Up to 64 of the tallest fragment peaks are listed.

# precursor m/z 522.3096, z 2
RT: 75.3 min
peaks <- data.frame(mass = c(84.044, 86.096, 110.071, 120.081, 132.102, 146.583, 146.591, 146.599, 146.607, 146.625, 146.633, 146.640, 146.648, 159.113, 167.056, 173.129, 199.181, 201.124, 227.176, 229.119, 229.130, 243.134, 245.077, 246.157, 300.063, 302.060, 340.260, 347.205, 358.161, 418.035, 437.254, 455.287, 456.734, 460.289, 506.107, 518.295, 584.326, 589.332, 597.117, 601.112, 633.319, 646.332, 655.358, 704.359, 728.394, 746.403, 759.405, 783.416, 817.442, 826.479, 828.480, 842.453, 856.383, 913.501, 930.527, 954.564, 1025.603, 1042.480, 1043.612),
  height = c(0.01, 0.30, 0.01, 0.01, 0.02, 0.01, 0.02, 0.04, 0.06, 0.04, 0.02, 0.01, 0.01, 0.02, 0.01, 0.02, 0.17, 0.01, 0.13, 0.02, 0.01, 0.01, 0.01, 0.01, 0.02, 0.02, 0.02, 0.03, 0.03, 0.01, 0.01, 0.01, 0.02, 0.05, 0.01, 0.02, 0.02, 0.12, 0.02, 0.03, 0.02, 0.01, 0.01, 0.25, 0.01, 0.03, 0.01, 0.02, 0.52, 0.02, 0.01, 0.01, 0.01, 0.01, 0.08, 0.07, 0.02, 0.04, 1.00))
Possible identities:
  LLLDEITRA | almost certain, 99%
Chemical formula: C46H82N12O15
Precursor error: +2.3 ppm
Matched intensity: 81%
Bonds covered: 8 of 8
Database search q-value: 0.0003
Source protein: E3 ubiquitin-protein ligase RNF213 (RNF213, Q63HN8)
Taxon: Homo sapiens
Order not shown by the fragments: none
Annotation: y2 246.157 | y3 347.205 | y4 460.289 | y5 589.332 | y6 704.359 | y7 817.442 | y8 930.527 | b2 227.176 | b3 340.260 | b4 455.287 | b5 584.326 | b8 954.564 | y2-NH3 229.130 | y8-NH3 913.501 | a2 199.181 | p 1043.612 | internal-LD-CO 201.124 | internal-LD 229.119 | internal-EI 243.134 | internal-DE 245.077 | internal-LDE 358.161 | immonium E-H2O 84.044 | immonium L/I 86.096

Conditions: Organism: Homo sapiens. Experimental condition: run type: fraction series; strain: SK-N-MC expressing HLA-A*02:01; material: cells; health: Ewing sarcoma; treatment: untreated; extract: HLA class I peptides (bb7.2 immunoprecipitation); fraction: 6. Protease treatment was omitted before the peptides were measured. Measurements were performed with Orbitrap Fusion as the instrument.